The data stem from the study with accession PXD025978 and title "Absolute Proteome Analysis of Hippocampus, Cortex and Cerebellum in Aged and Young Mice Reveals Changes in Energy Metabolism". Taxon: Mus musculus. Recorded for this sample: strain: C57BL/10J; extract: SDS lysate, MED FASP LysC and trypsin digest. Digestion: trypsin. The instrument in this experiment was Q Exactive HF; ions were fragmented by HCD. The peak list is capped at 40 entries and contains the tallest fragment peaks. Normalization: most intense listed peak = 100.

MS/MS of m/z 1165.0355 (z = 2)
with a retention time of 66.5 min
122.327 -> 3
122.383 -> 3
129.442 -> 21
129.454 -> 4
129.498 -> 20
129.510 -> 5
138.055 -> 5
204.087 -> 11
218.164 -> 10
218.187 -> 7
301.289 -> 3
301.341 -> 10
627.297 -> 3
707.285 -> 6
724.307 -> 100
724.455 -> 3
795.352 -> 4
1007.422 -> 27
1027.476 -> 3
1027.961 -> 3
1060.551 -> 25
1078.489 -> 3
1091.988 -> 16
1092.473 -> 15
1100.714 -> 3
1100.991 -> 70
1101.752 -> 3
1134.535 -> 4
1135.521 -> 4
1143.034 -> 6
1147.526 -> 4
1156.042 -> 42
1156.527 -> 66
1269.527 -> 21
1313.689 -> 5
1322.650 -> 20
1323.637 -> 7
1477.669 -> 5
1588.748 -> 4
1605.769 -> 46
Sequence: RYTMGDAPDFDRSQWLNEK
P(correct): 90%
Modified residues: none
Error: -1.2 ppm
Bonds covered: 6 of 18
Neutral mass: 2328.056 Da
Order not fixed by the main ion series: R1-D6, P8-D9, F10-D11, R12-N17
Peaks accounted for:
122.327 -> 3 <?>
122.383 -> 3 <?>
129.442 -> 21 <?>
129.454 -> 4 <?>
129.498 -> 20 <?>
129.510 -> 5 <?>
138.055 -> 5 <?>
204.087 -> 11 <?>
218.164 -> 10 <?>
218.187 -> 7 <?>
301.289 -> 3 <?>
301.341 -> 10 <?>
627.297 -> 3 <?>
707.285 -> 6 <b6-NH3>
724.307 -> 100 <b6>
724.455 -> 3 <?>
795.352 -> 4 <b7>
1007.422 -> 27 <b9>
1027.476 -> 3 <b17²⁺>
1027.961 -> 3 <?>
1060.551 -> 25 <y8>
1078.489 -> 3 <y18-NH3²⁺>
1091.988 -> 16 <b18²⁺>
1092.473 -> 15 <?>
1100.714 -> 3 <?>
1100.991 -> 70 <?>
1101.752 -> 3 <?>
1134.535 -> 4 <?>
1135.521 -> 4 <?>
1143.034 -> 6 <?>
1147.526 -> 4 <?>
1156.042 -> 42 <precursor-H2O²⁺>
1156.527 -> 66 <precursor-NH3²⁺>
1269.527 -> 21 <b11>
1313.689 -> 5 <?>
1322.650 -> 20 <y10>
1323.637 -> 7 <?>
1477.669 -> 5 <?>
1588.748 -> 4 <y13-NH3>
1605.769 -> 46 <y13>